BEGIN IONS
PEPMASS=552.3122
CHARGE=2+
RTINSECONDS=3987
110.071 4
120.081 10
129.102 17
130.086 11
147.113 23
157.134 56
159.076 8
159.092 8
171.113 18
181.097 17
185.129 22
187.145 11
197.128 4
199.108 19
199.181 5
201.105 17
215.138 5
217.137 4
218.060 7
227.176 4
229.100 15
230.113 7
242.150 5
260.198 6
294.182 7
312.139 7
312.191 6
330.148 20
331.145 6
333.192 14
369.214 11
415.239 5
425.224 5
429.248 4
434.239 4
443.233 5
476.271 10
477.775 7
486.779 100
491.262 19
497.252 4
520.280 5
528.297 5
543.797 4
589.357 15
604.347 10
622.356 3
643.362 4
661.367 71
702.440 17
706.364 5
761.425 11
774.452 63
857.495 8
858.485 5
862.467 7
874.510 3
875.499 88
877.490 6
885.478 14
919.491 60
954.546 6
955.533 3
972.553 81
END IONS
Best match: ALGC(+57.02)ILSELK - confident, 99%
Formula: C48H86N12O15S
Precursor error: +3.8 ppm
Cleavages seen: 7 of 9
Organism: Mus musculus
Order not shown by the fragments: A1-L2, S7-E8
Peak identities:
129.102: y1-H2O
130.086: y1-NH3
147.113: y1
157.134: a2
185.129: b2
242.150: b3
260.198: y2
331.145: internal-LGC(+57.02)
476.271: y4
497.252: b5-H2O
543.797: p-NH3^2
589.357: y5
702.440: y6
862.467: y7
919.491: y8

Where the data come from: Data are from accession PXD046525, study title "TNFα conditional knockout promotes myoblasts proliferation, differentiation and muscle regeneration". Sample source (organism): Mus musculus. Experimental condition: material: primary myoblasts; genotype: floxed control (Tnf flox); time: 2 days differentiation; extract: nuclear protein fraction. Peptides were generated by digestion with trypsin. The instrument in this experiment was Orbitrap Exploris 480; ions were fragmented by HCD.